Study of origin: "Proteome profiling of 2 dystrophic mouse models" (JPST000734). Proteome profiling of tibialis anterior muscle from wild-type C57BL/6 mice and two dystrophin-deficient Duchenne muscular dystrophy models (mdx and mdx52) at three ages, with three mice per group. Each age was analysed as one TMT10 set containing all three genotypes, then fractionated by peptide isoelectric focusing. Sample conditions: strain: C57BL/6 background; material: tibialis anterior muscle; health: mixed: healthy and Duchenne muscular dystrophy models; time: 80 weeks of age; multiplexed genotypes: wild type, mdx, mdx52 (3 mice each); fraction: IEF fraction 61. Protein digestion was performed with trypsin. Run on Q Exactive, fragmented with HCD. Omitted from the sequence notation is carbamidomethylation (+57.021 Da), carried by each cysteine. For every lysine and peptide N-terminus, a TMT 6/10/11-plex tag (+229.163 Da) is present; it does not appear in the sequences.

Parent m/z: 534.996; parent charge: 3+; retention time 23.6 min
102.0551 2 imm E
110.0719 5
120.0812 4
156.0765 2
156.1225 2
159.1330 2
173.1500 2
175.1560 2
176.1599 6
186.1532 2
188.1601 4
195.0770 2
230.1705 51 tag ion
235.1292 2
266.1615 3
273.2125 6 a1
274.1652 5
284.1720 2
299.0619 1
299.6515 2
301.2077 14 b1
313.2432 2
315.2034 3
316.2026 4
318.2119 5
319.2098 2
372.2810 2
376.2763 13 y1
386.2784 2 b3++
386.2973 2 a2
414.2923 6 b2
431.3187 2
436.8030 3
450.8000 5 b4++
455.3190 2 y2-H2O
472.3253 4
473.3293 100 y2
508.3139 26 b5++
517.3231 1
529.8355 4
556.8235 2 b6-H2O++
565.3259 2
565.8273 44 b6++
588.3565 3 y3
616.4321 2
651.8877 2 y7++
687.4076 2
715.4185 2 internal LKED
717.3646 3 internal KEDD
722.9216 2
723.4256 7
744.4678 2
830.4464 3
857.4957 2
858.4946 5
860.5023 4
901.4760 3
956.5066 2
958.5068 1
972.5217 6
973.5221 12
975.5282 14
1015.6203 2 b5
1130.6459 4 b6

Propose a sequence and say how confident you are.
#1 ALKEDDPK - 99%

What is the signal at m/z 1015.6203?
At m/z 1015.6203: b5, corresponding to the first 5 residues (ALKED), charge 1+.

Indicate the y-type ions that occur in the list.
y1, y2, y3 and y7.

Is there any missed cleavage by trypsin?
The chain stayed uncut after K3, which makes 1.

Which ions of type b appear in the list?
b1, b2, b3, b4, b5 and b6.